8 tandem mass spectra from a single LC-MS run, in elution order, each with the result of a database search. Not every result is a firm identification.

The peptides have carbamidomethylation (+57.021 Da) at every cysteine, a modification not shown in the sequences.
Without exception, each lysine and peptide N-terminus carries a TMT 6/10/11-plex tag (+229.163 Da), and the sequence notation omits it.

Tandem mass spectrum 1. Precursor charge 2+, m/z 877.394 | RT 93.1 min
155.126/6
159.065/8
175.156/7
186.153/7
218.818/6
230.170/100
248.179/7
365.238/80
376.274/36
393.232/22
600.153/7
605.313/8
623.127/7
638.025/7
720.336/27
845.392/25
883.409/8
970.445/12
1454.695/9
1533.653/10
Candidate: YM(+15.99)EDSTYY(+79.97)K (prob. 55%); or YM(+15.99)EDSTY(+79.97)YK (prob. 40%)
Positional isomers that this scan does not fully resolve.
Labelled peaks for the first candidate: 230.17: whole tag, 365.24: a(1), 376.27: y(1), 720.34: b(4)-CH4SO, 845.39: p-CH4SO++, 393.23: b(1), 970.45: y(5), 605.31: b(3)-CH4SO, 883.41: y(4)

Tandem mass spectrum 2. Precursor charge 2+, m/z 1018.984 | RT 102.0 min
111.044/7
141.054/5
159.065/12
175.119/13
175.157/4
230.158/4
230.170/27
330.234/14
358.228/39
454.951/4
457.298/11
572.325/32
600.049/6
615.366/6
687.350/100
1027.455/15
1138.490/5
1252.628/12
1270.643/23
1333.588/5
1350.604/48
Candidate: QVDDPPEPVY(+79.97)ANVER (prob. 90%)
PTMs: phosphorylation on Y10
Calculated mass: 2035.9455 Da
Bonds covered: 6 of 14
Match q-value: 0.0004
Labelled peaks: 687.35: b(4), 1350.60: y(11), 358.23: b(1), 572.33: b(3), 230.17: whole tag, 1027.46: y(8), 330.23: a(1), 175.12: y(1), 457.30: b(2), 1333.59: y(11)-NH3, 1138.49: y(9)-H2O

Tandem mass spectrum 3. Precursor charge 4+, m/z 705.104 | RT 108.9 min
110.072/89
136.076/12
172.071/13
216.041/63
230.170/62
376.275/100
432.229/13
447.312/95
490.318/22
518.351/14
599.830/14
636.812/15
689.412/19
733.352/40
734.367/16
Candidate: SDVSDISTHTVTY(+79.97)GNIEGNAAK (prob. 80%)
Labelled peaks: 376.28: y(1), 447.31: y(2), 110.07: imm(H), 216.04: imm(Y(ph)), 230.17: whole tag, 733.35: b(5), 689.41: y(5), 636.81: b(10)++, 518.35: y(3), 172.07: int GN, 432.23: b(2), 136.08: imm(Y)

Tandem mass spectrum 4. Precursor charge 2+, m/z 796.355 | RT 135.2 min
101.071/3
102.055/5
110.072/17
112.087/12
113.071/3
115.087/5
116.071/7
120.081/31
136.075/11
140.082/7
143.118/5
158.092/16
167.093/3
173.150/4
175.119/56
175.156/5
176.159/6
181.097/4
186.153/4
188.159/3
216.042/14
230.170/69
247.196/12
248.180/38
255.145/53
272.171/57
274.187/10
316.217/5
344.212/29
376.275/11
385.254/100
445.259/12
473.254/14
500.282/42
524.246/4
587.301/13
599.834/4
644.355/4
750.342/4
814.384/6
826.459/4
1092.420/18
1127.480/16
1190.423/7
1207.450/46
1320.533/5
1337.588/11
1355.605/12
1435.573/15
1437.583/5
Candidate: NENY(+79.97)FDDIPR (prob. 99%)
PTMs: phosphorylation on Y4
Calculated mass: 1590.6918 Da
Bonds covered: 7 of 9
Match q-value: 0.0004
Labelled peaks: 385.25: y(3), 230.17: whole tag, 272.17: y(2), 175.12: y(1), 255.15: y(2)-NH3, 1207.45: b(7), 500.28: y(4), 120.08: imm(F), 344.21: b(1), 1092.42: b(6), 158.09: y(1)-NH3, 216.04: imm(Y(ph)), 473.25: b(2), 587.30: b(3), 445.26: a(2), 112.09: imm(R-NH3), 136.08: imm(Y), 1190.42: b(7)-NH3, 1320.53: b(8), 316.22: a(1), 102.06: imm(E)

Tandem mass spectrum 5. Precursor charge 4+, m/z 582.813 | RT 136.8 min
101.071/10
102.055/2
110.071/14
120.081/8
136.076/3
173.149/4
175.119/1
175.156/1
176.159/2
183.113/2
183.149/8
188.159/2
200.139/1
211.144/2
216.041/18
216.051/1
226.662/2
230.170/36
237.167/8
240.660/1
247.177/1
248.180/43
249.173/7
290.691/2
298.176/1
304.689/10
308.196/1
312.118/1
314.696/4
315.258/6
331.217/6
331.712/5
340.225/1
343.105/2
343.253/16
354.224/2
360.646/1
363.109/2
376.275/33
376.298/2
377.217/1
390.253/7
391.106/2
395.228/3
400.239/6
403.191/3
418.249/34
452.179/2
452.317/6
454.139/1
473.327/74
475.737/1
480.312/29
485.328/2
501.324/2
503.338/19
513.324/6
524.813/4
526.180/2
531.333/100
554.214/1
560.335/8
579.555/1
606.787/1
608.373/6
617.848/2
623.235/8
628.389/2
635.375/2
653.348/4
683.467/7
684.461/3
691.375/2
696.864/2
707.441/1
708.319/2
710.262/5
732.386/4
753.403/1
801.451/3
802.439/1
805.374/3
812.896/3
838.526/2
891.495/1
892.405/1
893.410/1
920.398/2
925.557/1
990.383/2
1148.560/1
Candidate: TSLPPISPGRY(+79.97)S(+79.97)PIPK (prob. 95%)
PTMs: phosphorylation on Y11 and phosphorylation on S12
Calculated mass: 2327.2097 Da
Bonds covered: 9 of 15
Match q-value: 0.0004
Labelled peaks: 531.33: b(3), 473.33: y(2), 230.17: whole tag, 418.25: b(2), 376.28: y(1), 503.34: a(3), 216.04: imm(Y(ph)), 237.17: y(2)++, 183.15: int LP-CO, 683.47: y(4), 390.25: a(2), 331.22: b(1), 513.32: b(3)-H2O, 400.24: b(2)-H2O, 653.35: y(9)-H3PO4++, 136.08: imm(Y), 395.23: int SLPP, 838.53: b(6), 628.39: b(4), 211.14: int LP, 696.86: y(10)-H3PO4++, 925.56: b(7), 298.18: int SLP, 753.40: y(11)-H3PO4++, 554.21: int PGRY(+79.97), 308.20: int LPP

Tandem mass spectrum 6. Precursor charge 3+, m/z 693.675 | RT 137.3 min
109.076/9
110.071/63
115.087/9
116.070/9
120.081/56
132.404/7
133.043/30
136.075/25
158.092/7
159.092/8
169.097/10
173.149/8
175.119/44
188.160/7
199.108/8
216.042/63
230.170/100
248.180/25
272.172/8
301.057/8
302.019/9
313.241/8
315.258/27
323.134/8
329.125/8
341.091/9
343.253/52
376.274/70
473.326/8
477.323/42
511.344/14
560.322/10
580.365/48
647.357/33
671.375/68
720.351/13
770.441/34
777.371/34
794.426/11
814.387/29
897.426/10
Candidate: LPACVVDCGTGY(+79.97)TK (prob. 99%)
PTMs: phosphorylation on Y12
Calculated mass: 2077.9983 Da
Bonds covered: 8 of 13
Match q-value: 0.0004
Labelled peaks: 230.17: whole tag, 376.27: y(1), 671.38: b(4), 216.04: imm(Y(ph)), 343.25: b(1), 477.32: y(2), 777.37: y(4), 770.44: b(5), 133.04: imm(C(cam)), 315.26: a(1), 136.08: imm(Y), 511.34: b(3), 720.35: y(3), 329.13: int PAC

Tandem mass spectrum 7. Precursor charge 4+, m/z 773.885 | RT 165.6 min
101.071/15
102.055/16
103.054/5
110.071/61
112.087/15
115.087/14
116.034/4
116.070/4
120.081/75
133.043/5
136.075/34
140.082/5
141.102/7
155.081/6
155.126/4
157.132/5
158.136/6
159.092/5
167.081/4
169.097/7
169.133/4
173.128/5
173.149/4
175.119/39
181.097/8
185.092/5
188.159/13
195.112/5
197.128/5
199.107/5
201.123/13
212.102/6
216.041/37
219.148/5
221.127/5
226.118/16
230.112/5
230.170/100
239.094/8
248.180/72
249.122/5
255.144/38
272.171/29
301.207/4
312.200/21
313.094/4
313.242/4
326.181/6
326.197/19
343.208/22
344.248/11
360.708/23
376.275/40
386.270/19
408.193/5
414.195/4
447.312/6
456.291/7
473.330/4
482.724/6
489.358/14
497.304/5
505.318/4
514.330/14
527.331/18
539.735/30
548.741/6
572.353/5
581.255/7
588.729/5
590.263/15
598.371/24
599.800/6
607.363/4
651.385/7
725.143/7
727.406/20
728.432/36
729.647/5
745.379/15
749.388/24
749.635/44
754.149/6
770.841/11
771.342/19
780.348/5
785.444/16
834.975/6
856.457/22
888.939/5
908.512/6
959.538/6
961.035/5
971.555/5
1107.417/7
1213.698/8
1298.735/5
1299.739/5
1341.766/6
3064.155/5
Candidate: RQHS(+79.97)Y(+79.97)DTFVDLQKEEAALAPR (prob. 98%)
PTMs: phosphorylation on S4 and phosphorylation on Y5
Calculated mass: 3091.4935 Da
Bonds covered: 17 of 20
Labelled peaks: 230.17: whole tag, 120.08: imm(F), 110.07: imm(H), 749.64: p-H3PO4++++ M+1, 175.12: y(1), 255.14: y(2)-NH3, 216.04: imm(Y(ph)), 136.08: imm(Y), 539.74: b(6)-H3PO4++, 272.17: y(2), 598.37: y(6), 749.39: p-H3PO4++++, 360.71: b(4)-H3PO4++, 856.46: y(8), 343.21: y(3), 727.41: y(7), 386.27: b(1), 771.34: b(10)-H3PO4++ M+1, 326.20: b(3)++, 527.33: y(5), 102.06: imm(E), 785.44: y(12)++, 101.07: imm(Q), 112.09: imm(R-NH3), 590.26: b(7)-H3PO4++, 514.33: b(2), 770.84: b(10)-H3PO4++, 1213.70: y(9), 456.29: y(4), 651.39: b(3), 141.10: int AP-CO, 169.10: int AP, 834.98: y(13)++, 326.18: y(3)-NH3, 908.51: y(14)++, 1341.77: y(10), 497.30: b(2)-NH3, 249.12: int TF, 221.13: int TF-CO, 588.73: b(6)++, 607.36: y(9)++

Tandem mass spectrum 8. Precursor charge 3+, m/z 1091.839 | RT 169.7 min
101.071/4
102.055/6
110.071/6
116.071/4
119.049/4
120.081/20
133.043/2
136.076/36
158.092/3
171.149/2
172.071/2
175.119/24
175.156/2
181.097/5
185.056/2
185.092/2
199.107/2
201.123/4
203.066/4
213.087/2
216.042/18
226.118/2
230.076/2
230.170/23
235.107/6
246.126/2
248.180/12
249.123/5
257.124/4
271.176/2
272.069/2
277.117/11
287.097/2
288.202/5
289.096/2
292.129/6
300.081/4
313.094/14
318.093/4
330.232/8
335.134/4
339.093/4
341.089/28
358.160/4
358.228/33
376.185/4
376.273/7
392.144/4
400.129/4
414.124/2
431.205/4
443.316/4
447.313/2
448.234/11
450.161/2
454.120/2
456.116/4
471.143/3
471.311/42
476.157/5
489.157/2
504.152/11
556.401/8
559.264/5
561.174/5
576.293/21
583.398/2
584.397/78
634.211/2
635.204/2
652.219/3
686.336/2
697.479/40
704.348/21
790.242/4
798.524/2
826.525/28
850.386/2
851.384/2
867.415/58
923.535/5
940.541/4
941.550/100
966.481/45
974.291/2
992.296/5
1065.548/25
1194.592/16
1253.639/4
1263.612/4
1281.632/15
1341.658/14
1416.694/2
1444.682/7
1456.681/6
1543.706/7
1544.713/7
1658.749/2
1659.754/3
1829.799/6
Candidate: QLIIEDPY(+79.97)YGNDSDFEVVYQQCLR (prob. 95%); or QLIIEDPYY(+79.97)GNDSDFEVVYQQCLR (prob. 5%)
Positional isomers that this scan does not fully resolve.
PTMs: phosphorylation on Y8
Calculated mass: 3272.4940 Da
Bonds covered: 21 of 23
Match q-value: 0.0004
Labelled peaks for the first candidate: 941.55: b(6), 584.40: b(3), 867.42: y(6), 966.48: y(7), 471.31: b(2), 697.48: b(4), 136.08: imm(Y), 358.23: b(1), 826.53: b(5), 341.09: int PY(+79.97), 1065.55: y(8), 175.12: y(1), 230.17: whole tag, 704.35: y(5), 576.29: y(4), 120.08: imm(F), 216.04: imm(Y(ph)), 1194.59: y(9), 1281.63: b(8), 313.09: int PY(+79.97)-CO, 1341.66: y(10), 448.23: y(3), 277.12: int FE, 504.15: int PY(+79.97)Y, 556.40: a(3), 330.23: a(1), 1544.71: y(12) M+1, 1444.68: b(9), 1543.71: y(12), 1829.80: y(15), 292.13: int YQ, 1456.68: y(11), 102.06: imm(E), 288.20: y(2), 923.54: b(6)-H2O, 561.17: int PY(+79.97)YG, 559.26: y(4)-NH3, 249.12: int FE-CO, 790.24: int PY(+79.97)YGND, 443.32: a(2), 392.14: int DFE, 431.21: y(3)-NH3, 300.08: int DSD-H2O, 203.07: int DS, 376.19: int FEV, 257.12: int QQ, 456.12: int DPY(+79.97), 1253.64: a(8), 318.09: int DSD, 335.13: int YGN, 1263.61: b(8)-H2O, 101.07: imm(Q), 358.16: int IED, 158.09: y(1)-NH3, 1659.75: y(13) M+1, 289.10: int QC, 185.09: int DP-CO, 851.38: y(6)-NH3 M+1, 1658.75: y(13), 850.39: y(6)-NH3, 1416.69: a(9), 450.16: int YGND, 287.10: int GND, 213.09: int DP, 172.07: int GN, 230.08: int ND, 798.52: a(5), 271.18: y(2)-NH3, 133.04: imm(C(cam)), 185.06: int DS-H2O

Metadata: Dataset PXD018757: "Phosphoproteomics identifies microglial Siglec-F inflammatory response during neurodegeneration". The material is from Mus musculus. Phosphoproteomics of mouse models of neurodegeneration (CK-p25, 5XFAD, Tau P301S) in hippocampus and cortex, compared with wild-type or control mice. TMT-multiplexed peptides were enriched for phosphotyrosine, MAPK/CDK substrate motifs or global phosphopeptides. Sample details: method: TMT labelled, phosphopeptide enrichment, LC-MS/MS; extract: phosphotyrosine enrichment. Proteins were proteolysed with trypsin. Fragmentation type: HCD.